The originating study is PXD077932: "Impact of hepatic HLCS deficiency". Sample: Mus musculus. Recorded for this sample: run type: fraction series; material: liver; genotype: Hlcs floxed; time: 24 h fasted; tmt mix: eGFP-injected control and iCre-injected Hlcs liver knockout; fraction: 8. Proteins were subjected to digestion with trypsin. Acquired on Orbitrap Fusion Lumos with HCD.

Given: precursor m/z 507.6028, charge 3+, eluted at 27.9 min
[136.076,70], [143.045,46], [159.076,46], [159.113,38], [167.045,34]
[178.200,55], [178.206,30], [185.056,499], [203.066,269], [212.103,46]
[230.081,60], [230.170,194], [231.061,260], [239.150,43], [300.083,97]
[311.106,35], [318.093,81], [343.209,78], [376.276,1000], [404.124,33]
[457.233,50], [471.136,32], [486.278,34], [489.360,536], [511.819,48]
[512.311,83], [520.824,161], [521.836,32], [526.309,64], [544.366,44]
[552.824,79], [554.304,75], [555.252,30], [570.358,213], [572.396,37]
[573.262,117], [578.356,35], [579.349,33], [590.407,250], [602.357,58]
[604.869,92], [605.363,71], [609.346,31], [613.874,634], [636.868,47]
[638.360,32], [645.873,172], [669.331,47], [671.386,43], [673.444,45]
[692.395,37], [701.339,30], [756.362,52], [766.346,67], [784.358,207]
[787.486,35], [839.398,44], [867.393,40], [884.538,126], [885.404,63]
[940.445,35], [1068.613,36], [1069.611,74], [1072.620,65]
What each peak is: 203.066 = a2+, 212.103 = int. PN, 230.170 = whole tag, 231.061 = b2+, 300.083 = b3-H2O+, 318.093 = b3+, 343.209 = int. SVR, 376.276 = y1+, 489.360 = y2+, 520.824 = y7-CH4SO++, 552.824 = y7++, 555.252 = b5-H2O+, 570.358 = y8-CH4SO++, 572.396 = y3-H2O+, 573.262 = b5+, 590.407 = y3+, 602.357 = y8++, 613.874 = y9-CH4SO++, 636.868 = y9-H2O++, 645.873 = y9++, 673.444 = y4-CH4SO+, 756.362 = a7+, 766.346 = b7-H2O+, 784.358 = b7+, 787.486 = y5-CH4SO+, 867.393 = b8-CH4SO+, 884.538 = y6-CH4SO+
ID: DDSVRPNM[Oxidation]TLK[TMT6plex] 0.99
Formula: C60[13C]4H110N17[15N]O22S | Theoretical neutral mass: 1519.7867 Da | Mass error: -0.1 ppm | Share of listed intensity explained: 69% | Bonds covered: 8 of 10 | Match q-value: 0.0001 | From protein: Intermembrane lipid transfer protein VPS13C (Vps13c, Q8BX70) | Protein's organism: Mus musculus | Order taken from the database: P6-N7